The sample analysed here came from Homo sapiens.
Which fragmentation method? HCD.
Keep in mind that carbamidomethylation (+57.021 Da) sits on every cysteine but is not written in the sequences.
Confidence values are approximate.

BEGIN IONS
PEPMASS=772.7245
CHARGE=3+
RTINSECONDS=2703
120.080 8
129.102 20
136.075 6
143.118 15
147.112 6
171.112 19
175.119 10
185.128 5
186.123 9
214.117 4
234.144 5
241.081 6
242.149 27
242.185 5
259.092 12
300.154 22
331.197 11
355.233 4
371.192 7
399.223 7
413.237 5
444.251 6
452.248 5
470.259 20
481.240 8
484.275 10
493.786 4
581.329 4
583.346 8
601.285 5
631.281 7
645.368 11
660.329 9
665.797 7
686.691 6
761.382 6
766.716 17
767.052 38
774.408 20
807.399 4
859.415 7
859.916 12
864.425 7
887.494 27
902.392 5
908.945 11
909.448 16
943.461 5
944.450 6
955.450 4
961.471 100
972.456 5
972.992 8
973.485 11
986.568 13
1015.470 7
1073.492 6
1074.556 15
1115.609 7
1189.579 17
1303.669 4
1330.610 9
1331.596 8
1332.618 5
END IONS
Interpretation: EELKVDEETQEVLENLKDR
Estimated confidence: 0.99
PTMs: none
Molecular formula: C97H162N26O39
Precursor error: +1.0 ppm
Matched intensity: 40%
Source protein: 45 kDa calcium-binding protein (SDF4, Q9BRK5)
Residues: 185-203
Precursor neutral mass: 2315.152 Da
Order taken from the database: D6-E8, N15-D18
Fragment annotation:
m/z 175.119: y1
m/z 241.081: b2-H2O
m/z 259.092: b2
m/z 444.251: y7²⁺
m/z 470.259: int QEVL
m/z 493.786: y8²⁺
m/z 581.329: b5-H2O
m/z 601.285: b10²⁺
m/z 645.368: y5
m/z 665.797: b11²⁺
m/z 686.691: y17³⁺
m/z 766.716: precursor-H2O³⁺
m/z 767.052: precursor-NH3³⁺
m/z 774.408: y6
m/z 859.415: y14²⁺
m/z 859.916: y14²⁺ 13C
m/z 887.494: y7
m/z 908.945: y15²⁺
m/z 909.448: y15²⁺ 13C
m/z 972.456: b8
m/z 972.992: y16²⁺
m/z 986.568: y8
m/z 1073.492: b9
m/z 1115.609: y9
m/z 1330.610: b11